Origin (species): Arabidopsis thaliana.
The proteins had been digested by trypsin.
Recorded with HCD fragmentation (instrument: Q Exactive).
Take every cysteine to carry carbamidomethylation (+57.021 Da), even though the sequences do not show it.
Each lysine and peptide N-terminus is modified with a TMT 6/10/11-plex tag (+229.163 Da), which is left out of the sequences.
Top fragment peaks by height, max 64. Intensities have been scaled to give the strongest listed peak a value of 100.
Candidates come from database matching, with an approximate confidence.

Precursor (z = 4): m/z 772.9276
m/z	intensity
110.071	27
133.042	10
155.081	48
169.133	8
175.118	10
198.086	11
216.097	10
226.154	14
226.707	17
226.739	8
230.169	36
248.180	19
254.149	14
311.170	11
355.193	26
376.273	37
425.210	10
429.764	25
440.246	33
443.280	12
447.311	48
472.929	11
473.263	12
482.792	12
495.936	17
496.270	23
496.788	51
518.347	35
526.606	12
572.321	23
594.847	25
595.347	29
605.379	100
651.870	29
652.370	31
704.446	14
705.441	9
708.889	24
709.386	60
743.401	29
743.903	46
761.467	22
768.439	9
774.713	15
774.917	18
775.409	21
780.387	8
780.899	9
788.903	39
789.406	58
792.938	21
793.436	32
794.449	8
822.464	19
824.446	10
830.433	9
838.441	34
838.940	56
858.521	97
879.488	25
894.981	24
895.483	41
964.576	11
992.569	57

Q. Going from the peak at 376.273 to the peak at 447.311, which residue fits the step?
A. Delta = 71.038; match: alanine (A) (residue mass 71.037).

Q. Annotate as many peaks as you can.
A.
* 376.273 = y(1) +K
* 447.311 = y(2) +A
* 518.347 = y(3) +A
* 605.379 = y(4) +S
* 704.446 = y(5) +V
* 761.467 = y(6) +G
* 858.521 = y(7) +P
* 429.764 = y(7)²⁺
* 443.280 = b(3) +AAA
* 572.321 = b(4) +E
* 709.386 = b(5) +H
* 355.193 = b(5)²⁺
* 822.464 = b(6) +I
* 879.488 = b(7) +G
* 440.246 = b(7)²⁺
* 992.569 = b(8) +L
* 496.788 = b(8)²⁺
* 594.847 = b(10)²⁺ +PV
* 651.870 = b(11)²⁺ +N
* 708.889 = b(12)²⁺ +N
* 788.903 = b(13)²⁺ +C
* 838.441 = b(14)²⁺ +V
* 894.981 = b(15)²⁺ +L
* 780.387 = b(13)-NH3²⁺
* 964.576 = a(8)
* 155.081 = internal-PG
* 198.086 = internal-SQ-H2O
* 216.097 = internal-SQ
* 254.149 = internal-PGV
* 311.170 = internal-PVN
* 425.210 = internal-PVNN
* 110.071 = H immonium
* 133.042 = C(cam) immonium
* 230.169 = cleaved tag
* 595.347 = b(10)²⁺ M+1
* 652.370 = b(11)²⁺ M+1
* 705.441 = y(5) M+1
* 780.899 = b(13)-NH3²⁺ M+1
* 789.406 = b(13)²⁺ M+1
* 838.940 = b(14)²⁺ M+1
* 895.483 = b(15)²⁺ M+1

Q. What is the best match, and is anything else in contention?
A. AAAEHIGLPVNNCVLVAGSQPGVSAAK
Estimated probability: 99%

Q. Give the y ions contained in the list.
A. y1, y2, y3, y4, y5, y6 and y7.

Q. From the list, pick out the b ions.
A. b3, b4, b5, b6, b7, b8, b10, b11, b12, b13, b14 and b15.

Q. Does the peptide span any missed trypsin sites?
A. No missed cleavages.